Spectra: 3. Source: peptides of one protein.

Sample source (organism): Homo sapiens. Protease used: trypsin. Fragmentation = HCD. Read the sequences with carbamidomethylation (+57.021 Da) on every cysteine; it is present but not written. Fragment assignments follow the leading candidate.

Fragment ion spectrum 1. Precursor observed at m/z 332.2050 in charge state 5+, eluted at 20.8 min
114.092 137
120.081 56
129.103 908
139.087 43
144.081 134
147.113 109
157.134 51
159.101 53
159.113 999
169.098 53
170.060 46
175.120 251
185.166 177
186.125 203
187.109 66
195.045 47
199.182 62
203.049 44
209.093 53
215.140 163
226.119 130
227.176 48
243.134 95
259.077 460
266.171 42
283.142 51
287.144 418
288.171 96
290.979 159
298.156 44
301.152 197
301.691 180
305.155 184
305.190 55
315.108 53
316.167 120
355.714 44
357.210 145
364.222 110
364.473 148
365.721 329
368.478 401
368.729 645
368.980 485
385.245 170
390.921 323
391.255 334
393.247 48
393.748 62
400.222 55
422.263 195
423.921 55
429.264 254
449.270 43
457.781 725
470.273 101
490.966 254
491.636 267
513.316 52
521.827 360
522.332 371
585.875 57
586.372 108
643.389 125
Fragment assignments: a2 at 159.11 | b2-H2O at 169.10 | y1 at 175.12 | b2 at 187.11 | b3-H2O at 226.12 | y4 2+ at 266.17 | internal-GKD at 301.15 | y5 2+ at 301.69 | y6-NH3 2+ at 357.21 | y6 2+ at 365.72 | y10 3+ at 390.92 | y10 3+ iso1 at 391.26 | internal-VGKD at 400.22 | y7 2+ at 422.26 | y11 3+ at 429.26 | y8-NH3 2+ at 449.27 | y8 2+ at 457.78 | y13 3+ at 490.97 | y9 2+ at 521.83 | y9 2+ iso1 at 522.33 | y10 2+ at 585.88 | y11 2+ at 643.39
Likeliest peptide: SVGKDKKAIQASIRR - confident

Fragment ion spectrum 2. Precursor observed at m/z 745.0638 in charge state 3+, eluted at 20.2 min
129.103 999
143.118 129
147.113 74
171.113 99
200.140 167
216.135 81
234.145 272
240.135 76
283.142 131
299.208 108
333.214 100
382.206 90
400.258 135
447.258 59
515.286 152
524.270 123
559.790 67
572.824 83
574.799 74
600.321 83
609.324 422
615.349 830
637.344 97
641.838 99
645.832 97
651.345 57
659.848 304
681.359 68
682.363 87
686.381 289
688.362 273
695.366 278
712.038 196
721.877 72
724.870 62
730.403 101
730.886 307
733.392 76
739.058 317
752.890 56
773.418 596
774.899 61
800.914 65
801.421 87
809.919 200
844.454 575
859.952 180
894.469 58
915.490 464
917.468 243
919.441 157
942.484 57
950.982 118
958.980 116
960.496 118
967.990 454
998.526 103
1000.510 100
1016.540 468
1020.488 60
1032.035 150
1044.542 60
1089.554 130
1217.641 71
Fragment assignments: y1-H2O at 129.10 | a2 at 143.12 | y1 at 147.11 | b2 at 171.11 | internal-AK at 200.14 | y2-H2O at 216.14 | y2 at 234.15 | internal-APA at 240.14 | internal-PAN at 283.14 | b3 at 299.21 | y3 at 333.21 | b4 at 400.26 | y4 at 447.26 | b5 at 515.29 | y12 2+ at 572.82 | b11-H2O 2+ at 600.32 | b11 2+ at 609.32 | y6 at 615.35 | y13 2+ at 637.34 | b12 2+ at 659.85 | y7 at 686.38 | y20 3+ at 688.36 | b13 2+ at 695.37 | y21 3+ at 712.04 | b14-H2O 2+ at 721.88 | b14 2+ at 730.89 | p-H2O 3+ at 739.06 | y8 at 773.42 | b16-H2O 2+ at 800.91 | b16-H2O 2+ iso1 at 801.42 | b16 2+ at 809.92 | y9 at 844.45 | y17 2+ at 859.95 | y10 at 915.49 | y18 2+ at 917.47 | b9-H2O at 942.48 | b19 2+ at 950.98 | y19-H2O 2+ at 958.98 | b9 at 960.50 | y19 2+ at 967.99 | y11-H2O at 998.53 | y11 at 1016.54 | y20 2+ at 1032.04 | b10 at 1089.55 | b11 at 1217.64
Likeliest peptide: VAKTDSKTEEKTAASAPANVSK - confident

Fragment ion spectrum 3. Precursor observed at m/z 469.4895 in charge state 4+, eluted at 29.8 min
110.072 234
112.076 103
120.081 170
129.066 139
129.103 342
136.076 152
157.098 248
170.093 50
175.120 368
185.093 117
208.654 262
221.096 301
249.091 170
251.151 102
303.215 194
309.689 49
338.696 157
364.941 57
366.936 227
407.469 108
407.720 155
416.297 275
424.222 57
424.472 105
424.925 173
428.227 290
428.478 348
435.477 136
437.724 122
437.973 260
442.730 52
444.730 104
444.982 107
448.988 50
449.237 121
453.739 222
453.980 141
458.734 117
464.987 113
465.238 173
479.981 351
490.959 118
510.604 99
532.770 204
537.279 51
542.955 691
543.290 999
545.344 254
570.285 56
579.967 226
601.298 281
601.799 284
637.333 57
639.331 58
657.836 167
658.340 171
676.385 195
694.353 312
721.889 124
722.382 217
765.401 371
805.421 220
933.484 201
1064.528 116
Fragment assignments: H immonium at 110.07 | y1 at 175.12 | b2-CH4SO at 185.09 | y3 2+ at 208.65 | a2 at 221.10 | b2 at 249.09 | internal-IH at 251.15 | y2 at 303.22 | y5 2+ at 338.70 | y13 4+ at 407.47 | y13 4+ iso1 at 407.72 | y3 at 416.30 | y7-NH3 2+ at 458.73 | p-H2O 4+ at 464.99 | p-NH3 4+ at 465.24 | y12 3+ at 510.60 | y8 2+ at 532.77 | y13 3+ at 542.96 | y13 3+ iso1 at 543.29 | y4 at 545.34 | y9 2+ at 601.30 | y9 2+ iso1 at 601.80 | y10 2+ at 657.84 | y10 2+ iso1 at 658.34 | y5 at 676.39 | y11 2+ at 721.89 | y12 2+ at 765.40 | y6 at 805.42 | y7 at 933.48 | y8 at 1064.53
Likeliest peptide: M(+15.99)TPSKIHMQEMELKR - confident

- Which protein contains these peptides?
  RalBP1-associated Eps domain-containing protein 1 (REPS1, Q96D71).

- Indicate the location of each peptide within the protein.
  MTPSKIHMQEMELKR (458-472), VAKTDSKTEEKTAASAPANVSK (670-691), SVGKDKKAIQASIRR (740-754).

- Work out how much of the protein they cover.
  They account for 52 of the protein's 796 residues (7%).